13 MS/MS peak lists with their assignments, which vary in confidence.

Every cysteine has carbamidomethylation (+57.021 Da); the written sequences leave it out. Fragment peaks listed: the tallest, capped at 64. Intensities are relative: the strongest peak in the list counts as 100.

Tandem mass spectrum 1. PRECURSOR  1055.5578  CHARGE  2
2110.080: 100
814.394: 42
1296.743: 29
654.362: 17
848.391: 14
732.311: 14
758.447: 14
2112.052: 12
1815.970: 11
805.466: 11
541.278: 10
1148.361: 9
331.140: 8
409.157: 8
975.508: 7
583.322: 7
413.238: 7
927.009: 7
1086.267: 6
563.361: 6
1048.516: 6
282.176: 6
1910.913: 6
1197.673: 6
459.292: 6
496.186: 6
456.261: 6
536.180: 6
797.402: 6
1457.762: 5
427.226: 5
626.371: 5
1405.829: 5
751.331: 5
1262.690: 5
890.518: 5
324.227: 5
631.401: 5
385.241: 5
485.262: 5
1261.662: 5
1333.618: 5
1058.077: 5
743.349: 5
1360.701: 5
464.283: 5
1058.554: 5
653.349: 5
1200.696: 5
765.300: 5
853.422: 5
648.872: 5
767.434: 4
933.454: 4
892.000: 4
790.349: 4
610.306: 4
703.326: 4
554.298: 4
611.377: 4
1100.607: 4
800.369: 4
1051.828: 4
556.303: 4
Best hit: VCAPIICPPPSIPTFATLR
Est. probability: 40%
Alternative assignments: anything else (60%)
Annotated peaks:
* 324.227 = internal PII
* 331.140 = b3
* 541.278 = b5
* 626.371 = a6
* 648.872 = y12 2+
* 654.362 = b6
* 805.466 = y7
* 814.394 = b7
* 1296.743 = y12

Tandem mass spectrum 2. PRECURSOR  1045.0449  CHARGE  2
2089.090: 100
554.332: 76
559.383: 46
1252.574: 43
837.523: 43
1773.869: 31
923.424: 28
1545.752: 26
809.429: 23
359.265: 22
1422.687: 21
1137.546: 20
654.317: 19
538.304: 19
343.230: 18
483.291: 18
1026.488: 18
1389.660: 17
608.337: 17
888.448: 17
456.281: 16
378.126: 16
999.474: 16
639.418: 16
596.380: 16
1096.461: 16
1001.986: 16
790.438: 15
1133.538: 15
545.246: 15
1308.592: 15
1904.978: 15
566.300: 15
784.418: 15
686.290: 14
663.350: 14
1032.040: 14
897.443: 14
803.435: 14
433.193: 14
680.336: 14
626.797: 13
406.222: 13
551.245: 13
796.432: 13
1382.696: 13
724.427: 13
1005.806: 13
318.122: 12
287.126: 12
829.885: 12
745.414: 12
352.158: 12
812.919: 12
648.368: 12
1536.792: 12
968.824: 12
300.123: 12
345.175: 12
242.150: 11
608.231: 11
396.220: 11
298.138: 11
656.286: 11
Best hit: AILQQLGLN[Deamidated]STCDDSILVK
Est. probability: 75%
Alternative assignments: anything else (25%)
Annotated peaks:
* 359.265 = y3
* 483.291 = internal ILQQ
* 554.332 = b5
* 559.383 = y5
* 626.797 = y11 2+
* 724.427 = b7
* 837.523 = b8
* 1137.546 = y10
* 1252.574 = y11
* 1422.687 = y13
* 1773.869 = y16-H2O
* 1904.978 = y17
* 2089.090 = p

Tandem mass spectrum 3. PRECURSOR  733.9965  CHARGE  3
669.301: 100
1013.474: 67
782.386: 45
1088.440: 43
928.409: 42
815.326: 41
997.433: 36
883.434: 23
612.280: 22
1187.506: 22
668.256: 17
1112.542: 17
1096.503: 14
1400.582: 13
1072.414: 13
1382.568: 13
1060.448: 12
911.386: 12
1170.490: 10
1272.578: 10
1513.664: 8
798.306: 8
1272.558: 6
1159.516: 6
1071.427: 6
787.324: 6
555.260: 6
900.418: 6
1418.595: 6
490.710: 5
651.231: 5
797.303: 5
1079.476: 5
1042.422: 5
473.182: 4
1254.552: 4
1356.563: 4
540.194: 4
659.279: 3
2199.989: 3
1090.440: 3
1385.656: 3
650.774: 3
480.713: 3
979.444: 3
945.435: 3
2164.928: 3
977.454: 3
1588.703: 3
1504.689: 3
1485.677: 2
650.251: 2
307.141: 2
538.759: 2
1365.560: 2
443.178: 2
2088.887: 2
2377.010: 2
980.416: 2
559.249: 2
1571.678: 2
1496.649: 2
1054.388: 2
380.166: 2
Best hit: no confident match

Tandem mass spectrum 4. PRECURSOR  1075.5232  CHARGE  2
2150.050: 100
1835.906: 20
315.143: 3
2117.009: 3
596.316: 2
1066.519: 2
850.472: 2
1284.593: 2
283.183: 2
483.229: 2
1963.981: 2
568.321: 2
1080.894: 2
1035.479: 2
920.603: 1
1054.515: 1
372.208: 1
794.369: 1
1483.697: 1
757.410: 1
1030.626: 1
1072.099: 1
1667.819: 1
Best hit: WQPAIATVDSYVISYTGEK plus a sodium ion in place of a proton (+21.982 Da), site not determined
Est. probability: 40%
Alternative assignments: anything else (60%)
Annotated peaks:
* 315.143 = b2
* 483.229 = b4
* 568.321 = a5
* 596.316 = b5
* 1066.519 = p-H2O 2+
* 1483.697 = y13
* 1667.819 = y15
* 1835.906 = y17
* 1963.981 = y18
* 2150.050 = p

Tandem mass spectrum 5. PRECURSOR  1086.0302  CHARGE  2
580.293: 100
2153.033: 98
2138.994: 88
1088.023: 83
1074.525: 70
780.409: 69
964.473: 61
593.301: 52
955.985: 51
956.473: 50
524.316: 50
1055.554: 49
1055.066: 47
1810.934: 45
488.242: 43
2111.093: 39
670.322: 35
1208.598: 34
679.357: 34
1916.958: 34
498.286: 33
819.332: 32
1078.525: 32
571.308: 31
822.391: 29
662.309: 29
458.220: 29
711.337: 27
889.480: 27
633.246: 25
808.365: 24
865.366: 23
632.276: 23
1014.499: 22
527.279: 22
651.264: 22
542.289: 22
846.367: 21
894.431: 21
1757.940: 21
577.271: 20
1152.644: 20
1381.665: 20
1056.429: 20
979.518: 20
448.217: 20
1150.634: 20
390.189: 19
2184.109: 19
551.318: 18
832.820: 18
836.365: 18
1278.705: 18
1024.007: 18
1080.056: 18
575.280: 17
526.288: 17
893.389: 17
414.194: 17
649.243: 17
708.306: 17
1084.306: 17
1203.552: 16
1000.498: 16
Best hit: M[Oxidation]FFAHWGQGTLVTVSSASTK
Est. probability: 80%
Alternative assignments: anything else (20%)
Annotated peaks:
* 580.293 = y6
* 632.276 = b5-H2O
* 679.357 = y7
* 780.409 = y8
* 808.365 = a6
* 836.365 = b6
* 893.389 = b7
* 1150.634 = y12
* 1278.705 = y13

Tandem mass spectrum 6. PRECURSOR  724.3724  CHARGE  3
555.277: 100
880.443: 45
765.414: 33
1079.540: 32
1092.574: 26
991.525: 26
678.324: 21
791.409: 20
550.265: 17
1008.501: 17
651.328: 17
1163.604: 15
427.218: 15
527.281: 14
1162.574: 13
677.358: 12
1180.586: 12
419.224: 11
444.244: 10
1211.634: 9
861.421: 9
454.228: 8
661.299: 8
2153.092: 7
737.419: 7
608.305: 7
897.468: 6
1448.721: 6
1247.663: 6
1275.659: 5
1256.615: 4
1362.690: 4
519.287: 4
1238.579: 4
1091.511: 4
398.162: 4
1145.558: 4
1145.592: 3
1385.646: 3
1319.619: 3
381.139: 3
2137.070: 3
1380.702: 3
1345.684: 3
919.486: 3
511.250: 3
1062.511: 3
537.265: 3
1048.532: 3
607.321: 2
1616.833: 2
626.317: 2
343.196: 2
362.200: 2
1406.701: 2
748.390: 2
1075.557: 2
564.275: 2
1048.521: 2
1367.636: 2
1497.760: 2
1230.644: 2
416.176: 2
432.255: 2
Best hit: no peptide assigned

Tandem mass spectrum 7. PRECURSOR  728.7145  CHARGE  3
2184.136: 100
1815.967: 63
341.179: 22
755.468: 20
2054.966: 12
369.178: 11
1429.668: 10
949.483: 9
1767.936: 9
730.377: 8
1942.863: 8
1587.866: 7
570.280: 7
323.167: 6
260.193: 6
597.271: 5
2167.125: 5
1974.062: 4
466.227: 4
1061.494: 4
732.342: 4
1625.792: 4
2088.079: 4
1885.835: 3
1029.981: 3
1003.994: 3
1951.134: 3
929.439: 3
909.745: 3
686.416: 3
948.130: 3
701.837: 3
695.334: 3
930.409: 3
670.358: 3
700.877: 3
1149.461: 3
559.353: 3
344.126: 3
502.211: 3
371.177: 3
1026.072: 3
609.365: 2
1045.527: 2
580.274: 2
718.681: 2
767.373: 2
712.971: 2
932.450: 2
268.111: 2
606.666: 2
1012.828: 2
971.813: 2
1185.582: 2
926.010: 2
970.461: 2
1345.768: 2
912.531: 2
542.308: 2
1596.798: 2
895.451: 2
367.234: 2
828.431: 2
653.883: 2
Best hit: PDGVPMPDKYSLEPVAVELK
Est. probability: 75%
Alternative assignments: anything else (25%)
Annotated peaks:
* 344.126 = internal MPD
* 367.234 = internal PVAV
* 369.178 = b4
* 466.227 = b5
* 597.271 = b6
* 609.365 = internal PVAVEL
* 732.342 = internal PMPDKY
* 755.468 = y7
* 1429.668 = b13
* 1587.866 = y14
* 1625.792 = b15
* 1815.967 = y16
* 2184.136 = p

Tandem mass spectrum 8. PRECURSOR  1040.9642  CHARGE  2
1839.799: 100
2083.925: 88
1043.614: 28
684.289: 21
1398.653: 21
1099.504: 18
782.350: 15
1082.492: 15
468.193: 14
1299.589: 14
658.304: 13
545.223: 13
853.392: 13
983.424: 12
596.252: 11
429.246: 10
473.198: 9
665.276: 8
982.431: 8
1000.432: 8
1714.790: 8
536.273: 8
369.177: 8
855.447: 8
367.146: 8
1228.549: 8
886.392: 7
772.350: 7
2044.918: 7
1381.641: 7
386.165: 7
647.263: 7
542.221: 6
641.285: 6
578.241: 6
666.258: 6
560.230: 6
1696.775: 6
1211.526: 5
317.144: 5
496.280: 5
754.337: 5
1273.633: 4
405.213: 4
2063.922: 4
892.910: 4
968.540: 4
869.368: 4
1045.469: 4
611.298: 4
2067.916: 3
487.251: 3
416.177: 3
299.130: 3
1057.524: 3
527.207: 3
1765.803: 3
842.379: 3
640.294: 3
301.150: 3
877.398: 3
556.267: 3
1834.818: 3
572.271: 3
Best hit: NSVDELNNNVEAVSQTSSSS
Est. probability: 99%
Alternative assignments: none
Annotated peaks:
* 301.150 = b3
* 317.144 = internal SQT
* 367.146 = y4
* 416.177 = b4
* 468.193 = y5
* 527.207 = b5-H2O
* 545.223 = b5
* 578.241 = y6-H2O
* 596.252 = y6
* 640.294 = b6-H2O
* 641.285 = b6-NH3
* 658.304 = b6
* 665.276 = y7-H2O
* 666.258 = y7-NH3
* 754.337 = b7-H2O
* 772.350 = b7
* 782.350 = y8
* 853.392 = y9
* 869.368 = b8-NH3
* 886.392 = b8
* 982.431 = y10
* 1000.432 = b9
* 1099.504 = b10
* 1211.526 = b11-NH3
* 1228.549 = b11
* 1299.589 = b12
* 1398.653 = b13
* 1696.775 = b16-H2O
* 1714.790 = b16

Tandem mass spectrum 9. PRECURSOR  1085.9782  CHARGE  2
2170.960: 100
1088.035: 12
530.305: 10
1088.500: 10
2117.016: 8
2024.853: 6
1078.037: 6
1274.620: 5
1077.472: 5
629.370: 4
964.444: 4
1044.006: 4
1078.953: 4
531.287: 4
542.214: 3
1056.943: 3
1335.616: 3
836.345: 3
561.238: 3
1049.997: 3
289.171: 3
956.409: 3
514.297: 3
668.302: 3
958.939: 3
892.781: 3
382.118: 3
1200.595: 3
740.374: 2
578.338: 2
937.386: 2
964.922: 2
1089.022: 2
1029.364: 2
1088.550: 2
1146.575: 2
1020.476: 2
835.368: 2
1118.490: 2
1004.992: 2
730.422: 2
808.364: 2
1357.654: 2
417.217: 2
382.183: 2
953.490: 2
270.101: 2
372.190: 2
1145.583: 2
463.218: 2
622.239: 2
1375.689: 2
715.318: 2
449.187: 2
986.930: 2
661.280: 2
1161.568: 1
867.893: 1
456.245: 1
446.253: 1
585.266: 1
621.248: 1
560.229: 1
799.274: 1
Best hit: no confident match

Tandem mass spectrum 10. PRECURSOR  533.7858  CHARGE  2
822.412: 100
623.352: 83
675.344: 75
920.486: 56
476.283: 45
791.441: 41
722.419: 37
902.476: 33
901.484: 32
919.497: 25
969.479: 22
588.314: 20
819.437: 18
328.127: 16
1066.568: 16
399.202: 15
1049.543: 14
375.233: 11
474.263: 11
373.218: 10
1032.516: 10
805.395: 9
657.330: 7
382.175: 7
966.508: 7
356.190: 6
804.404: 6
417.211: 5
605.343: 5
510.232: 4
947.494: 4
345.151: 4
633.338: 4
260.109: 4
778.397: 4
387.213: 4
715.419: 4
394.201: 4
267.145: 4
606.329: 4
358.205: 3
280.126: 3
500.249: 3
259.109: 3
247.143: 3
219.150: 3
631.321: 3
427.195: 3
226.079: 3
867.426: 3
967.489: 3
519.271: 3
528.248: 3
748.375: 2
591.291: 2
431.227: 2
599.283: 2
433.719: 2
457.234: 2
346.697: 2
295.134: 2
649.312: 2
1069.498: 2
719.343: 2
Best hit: FQS[Dehydrated]VFTVTR
Est. probability: 90%
Alternative assignments: none
Annotated peaks:
* 219.150 = internal VF-CO
* 247.143 = internal VF
* 259.109 = b2-NH3
* 328.127 = b3-NH3
* 345.151 = b3
* 358.205 = y3-NH3
* 375.233 = y3
* 387.213 = y7-H2O 2+
* 417.211 = internal S[Dehydrated]VFT
* 427.195 = b4-NH3
* 476.283 = y4
* 591.291 = b5
* 605.343 = y5-H2O
* 606.329 = y5-NH3
* 623.352 = y5
* 722.419 = y6
* 791.441 = y7
* 901.484 = y8-H2O
* 902.476 = y8-NH3
* 919.497 = y8
* 1066.568 = p

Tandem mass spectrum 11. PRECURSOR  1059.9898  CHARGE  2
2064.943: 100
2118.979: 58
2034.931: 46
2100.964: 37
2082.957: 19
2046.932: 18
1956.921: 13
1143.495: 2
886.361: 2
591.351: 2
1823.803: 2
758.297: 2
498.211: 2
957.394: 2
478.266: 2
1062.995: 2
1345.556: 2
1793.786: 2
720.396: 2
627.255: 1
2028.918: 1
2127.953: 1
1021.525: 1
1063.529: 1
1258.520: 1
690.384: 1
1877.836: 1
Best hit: IQK[Hex]LESDVSAQMEYCR
Est. probability: 40%
Alternative assignments: anything else (60%)
Annotated peaks:
* 498.211 = y3
* 627.255 = y4
* 758.297 = y5
* 886.361 = y6
* 957.394 = y7
* 1143.495 = y9
* 1258.520 = y10
* 1345.556 = y11
* 1877.836 = y14
* 2118.979 = p

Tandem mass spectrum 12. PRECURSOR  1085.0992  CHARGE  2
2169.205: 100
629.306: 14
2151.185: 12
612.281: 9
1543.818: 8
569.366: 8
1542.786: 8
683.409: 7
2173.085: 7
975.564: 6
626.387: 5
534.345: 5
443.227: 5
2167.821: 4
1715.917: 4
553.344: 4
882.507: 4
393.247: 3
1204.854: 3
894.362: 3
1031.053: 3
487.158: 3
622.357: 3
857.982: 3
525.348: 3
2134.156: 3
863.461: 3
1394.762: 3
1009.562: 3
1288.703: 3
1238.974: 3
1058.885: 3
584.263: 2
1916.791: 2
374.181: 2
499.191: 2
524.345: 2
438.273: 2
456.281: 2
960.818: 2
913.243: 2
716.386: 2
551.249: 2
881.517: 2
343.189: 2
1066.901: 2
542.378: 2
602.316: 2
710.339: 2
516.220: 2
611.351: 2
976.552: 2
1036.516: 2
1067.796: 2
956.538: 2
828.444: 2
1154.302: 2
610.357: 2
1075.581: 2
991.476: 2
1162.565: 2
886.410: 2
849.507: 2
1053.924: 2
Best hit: QLTLLGGPTPN[Deamidated]TGAALEFVLR
Est. probability: 40%
Alternative assignments: anything else (60%)
Annotated peaks:
* 438.273 = b4-H2O
* 456.281 = b4
* 534.345 = y4
* 569.366 = b5
* 626.387 = b6
* 683.409 = b7
* 881.517 = b9
* 975.564 = y9
* 1075.581 = b11-H2O
* 1288.703 = y12
* 1543.818 = y15
* 2169.205 = p

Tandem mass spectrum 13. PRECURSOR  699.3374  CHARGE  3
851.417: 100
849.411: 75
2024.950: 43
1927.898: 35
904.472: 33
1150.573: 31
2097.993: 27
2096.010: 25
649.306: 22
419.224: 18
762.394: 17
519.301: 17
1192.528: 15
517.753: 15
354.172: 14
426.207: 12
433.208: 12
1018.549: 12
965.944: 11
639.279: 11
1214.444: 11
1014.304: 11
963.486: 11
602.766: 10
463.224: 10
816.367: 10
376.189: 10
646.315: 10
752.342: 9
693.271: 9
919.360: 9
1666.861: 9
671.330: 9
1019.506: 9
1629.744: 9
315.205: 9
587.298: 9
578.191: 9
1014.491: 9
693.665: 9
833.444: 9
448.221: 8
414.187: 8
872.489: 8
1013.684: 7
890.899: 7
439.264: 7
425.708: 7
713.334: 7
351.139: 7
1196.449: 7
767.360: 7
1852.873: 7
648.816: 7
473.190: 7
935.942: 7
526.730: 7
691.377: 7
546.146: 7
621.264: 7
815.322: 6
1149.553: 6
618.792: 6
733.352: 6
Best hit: APGQLECETAIAALNSCLR with a sodium ion in place of a proton (+21.982 Da) (unlocalised)
Est. probability: 90%
Alternative assignments: none
Annotated peaks:
* 354.172 = b4
* 649.306 = y5
* 693.665 = p-NH3 3+
* 762.394 = y6
* 833.444 = y7
* 904.472 = y8
* 935.942 = y16 2+
* 1192.528 = b11
* 1629.744 = y14
* 1852.873 = y16-H2O
* 1927.898 = y17
* 2024.950 = y18

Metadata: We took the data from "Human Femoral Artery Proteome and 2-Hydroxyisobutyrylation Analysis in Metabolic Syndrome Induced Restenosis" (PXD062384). The sample was sourced from Homo sapiens. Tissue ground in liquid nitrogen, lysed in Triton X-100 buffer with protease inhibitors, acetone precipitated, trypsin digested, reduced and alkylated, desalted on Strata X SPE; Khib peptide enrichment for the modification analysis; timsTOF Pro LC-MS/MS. enzyme=trypsin. Measurements were performed with timsTOF Pro as the instrument. Fragments with a clear isotope pattern were recalculated as singly charged ions.